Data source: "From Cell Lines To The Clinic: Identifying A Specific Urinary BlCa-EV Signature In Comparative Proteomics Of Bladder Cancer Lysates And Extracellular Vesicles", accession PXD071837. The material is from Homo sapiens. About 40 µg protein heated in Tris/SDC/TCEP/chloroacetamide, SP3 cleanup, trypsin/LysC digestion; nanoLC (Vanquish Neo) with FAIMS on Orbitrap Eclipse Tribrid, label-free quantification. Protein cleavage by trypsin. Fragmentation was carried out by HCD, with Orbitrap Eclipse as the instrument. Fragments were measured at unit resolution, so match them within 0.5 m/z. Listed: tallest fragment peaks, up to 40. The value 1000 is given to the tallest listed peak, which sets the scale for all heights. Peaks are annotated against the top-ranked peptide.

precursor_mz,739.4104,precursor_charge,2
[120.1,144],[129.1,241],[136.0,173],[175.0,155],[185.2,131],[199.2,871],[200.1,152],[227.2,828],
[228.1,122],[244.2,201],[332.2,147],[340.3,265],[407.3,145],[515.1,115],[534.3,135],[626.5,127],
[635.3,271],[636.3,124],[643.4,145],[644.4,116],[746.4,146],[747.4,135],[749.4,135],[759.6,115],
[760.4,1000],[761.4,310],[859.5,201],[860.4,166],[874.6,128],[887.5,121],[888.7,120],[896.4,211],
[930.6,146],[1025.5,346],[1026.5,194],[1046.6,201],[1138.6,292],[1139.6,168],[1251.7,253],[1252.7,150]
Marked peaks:
y2+	244.2
y3+	407.3
y5+	635.3
y6+	749.4
y7+	896.4
y8+	1025.5
y9+	1138.6
y10+	1251.7
y10++	626.5
b2+	227.2
b3+	340.3
y1-H2O+	129.1
a2+	199.2
imm(F)	120.1
imm(Y)	136.0
y5+ M+1	636.3
y8+ M+1	1026.5
y9+ M+1	1139.6
y10+ M+1	1252.7
Top candidate: IIIIEFNPMYPK
Est. probability: 99%
Alternatives: none close
Chemical formula: C72H112N14O17S
Calculated mass: 1476.8051 Da
Explained intensity: 56%
Bond coverage: 8 of 11
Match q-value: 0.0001
Organism: Homo sapiens
Order not shown by the fragments: P8-M9, P11-K12